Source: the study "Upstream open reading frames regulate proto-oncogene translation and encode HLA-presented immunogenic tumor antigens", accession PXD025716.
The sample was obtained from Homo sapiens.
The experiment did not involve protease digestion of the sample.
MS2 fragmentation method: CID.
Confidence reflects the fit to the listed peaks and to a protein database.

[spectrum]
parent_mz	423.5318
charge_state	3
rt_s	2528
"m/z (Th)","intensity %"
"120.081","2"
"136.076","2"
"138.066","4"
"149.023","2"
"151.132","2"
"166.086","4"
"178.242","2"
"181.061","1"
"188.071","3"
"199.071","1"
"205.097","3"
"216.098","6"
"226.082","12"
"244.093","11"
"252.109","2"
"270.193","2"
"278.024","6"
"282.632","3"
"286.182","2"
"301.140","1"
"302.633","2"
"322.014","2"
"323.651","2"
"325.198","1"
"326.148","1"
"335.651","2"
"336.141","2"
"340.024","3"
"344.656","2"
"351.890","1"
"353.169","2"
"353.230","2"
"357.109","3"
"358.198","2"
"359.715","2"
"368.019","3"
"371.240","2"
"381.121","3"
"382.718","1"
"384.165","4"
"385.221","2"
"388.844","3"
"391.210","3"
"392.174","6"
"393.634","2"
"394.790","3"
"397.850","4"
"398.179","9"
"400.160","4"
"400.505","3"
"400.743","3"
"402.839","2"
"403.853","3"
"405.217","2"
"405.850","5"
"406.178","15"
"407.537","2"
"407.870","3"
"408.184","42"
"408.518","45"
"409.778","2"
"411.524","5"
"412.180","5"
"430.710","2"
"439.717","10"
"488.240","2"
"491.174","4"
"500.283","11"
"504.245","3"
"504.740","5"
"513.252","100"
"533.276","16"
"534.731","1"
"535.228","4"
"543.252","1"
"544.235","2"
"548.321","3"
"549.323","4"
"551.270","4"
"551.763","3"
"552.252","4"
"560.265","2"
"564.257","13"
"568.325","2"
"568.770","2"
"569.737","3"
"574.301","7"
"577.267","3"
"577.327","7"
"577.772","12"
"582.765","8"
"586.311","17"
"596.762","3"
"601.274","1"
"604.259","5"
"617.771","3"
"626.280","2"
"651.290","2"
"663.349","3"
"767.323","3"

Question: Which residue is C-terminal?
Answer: F = phenylalanine.

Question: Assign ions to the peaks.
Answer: {"y1 +F": 166.086, "y4 +FNH": 564.257, "y4 2+": 282.632, "y5 +S": 651.290, "y5 2+": 326.148, "y7 2+ +RA": 439.717, "y8 2+ +F": 513.252, "y9 2+ +E": 577.772, "b2 +NE": 244.093, "b6 2+": 353.169, "b9 2+ +FNH": 552.252, "y3-NH3": 400.160, "y7-H2O 2+": 430.710, "y8-H2O 2+": 504.245, "y8-NH3 2+": 504.740, "y9-H2O 2+": 568.770, "b2-H2O": 226.082, "b5-NH3": 601.274, "b5-NH3 2+": 301.140, "b6-NH3 2+": 344.656, "b9-H2O 2+": 543.252, "a2": 216.098, "imm. F": 120.081}

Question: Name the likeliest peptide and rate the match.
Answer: NEFRASFNHF [high]

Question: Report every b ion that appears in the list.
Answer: b2, b6 and b9.

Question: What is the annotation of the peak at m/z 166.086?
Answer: The peak at m/z 166.086 is y1: the last residue (F), charge 1+.

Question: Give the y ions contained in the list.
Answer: y1, y4, y5, y7, y8 and y9.